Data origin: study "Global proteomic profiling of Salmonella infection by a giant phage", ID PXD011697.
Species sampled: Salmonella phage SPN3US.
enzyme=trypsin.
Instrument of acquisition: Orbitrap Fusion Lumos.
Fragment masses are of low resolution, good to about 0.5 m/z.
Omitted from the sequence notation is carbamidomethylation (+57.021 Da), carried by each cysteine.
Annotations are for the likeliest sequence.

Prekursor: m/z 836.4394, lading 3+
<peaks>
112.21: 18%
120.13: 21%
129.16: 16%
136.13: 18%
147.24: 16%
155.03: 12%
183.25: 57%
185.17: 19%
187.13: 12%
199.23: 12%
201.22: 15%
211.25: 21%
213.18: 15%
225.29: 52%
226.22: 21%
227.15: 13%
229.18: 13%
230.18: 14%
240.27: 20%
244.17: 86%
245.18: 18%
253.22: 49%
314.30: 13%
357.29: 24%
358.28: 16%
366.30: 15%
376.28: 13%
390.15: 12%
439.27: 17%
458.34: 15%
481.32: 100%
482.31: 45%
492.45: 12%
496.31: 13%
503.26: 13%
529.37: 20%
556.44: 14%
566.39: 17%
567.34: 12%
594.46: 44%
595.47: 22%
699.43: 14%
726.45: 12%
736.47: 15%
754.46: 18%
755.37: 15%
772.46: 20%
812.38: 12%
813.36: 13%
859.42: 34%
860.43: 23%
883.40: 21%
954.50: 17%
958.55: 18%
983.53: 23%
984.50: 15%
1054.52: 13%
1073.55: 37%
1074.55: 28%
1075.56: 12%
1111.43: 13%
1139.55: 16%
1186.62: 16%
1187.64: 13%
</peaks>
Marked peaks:
481.32,b4
244.17,y2
225.29,a2
253.22,b2
594.46,b5
1073.55,y10
859.42,y8
1074.55,y10 iso1
357.29,y3
860.43,y8 iso1
983.53,b9
595.47,b5 iso1
529.37,y5
772.46,y7
958.55,y9
754.46,b6 or y7-H2O
112.21,a1
566.39,a5
1186.62,y11
147.24,y1
129.16,y1-H2O
984.50,b9 iso1
366.30,b3
736.47,b6-H2O
458.34,y4
1111.43,b11
1187.64,y11 iso1
1054.52,b10
726.45,a6
Rank 1: (+26)-LLLDICGGDAGPIIDVSNEATLPK
Confidence in the match: probable, 85%
Could also be: none found
Mods: an acetaldehyde adduct on the N-terminus | Share of listed intensity explained: 57% | Cleavages seen: 17 of 23 | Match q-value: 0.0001 | Measured neutral mass: 2506.296 Da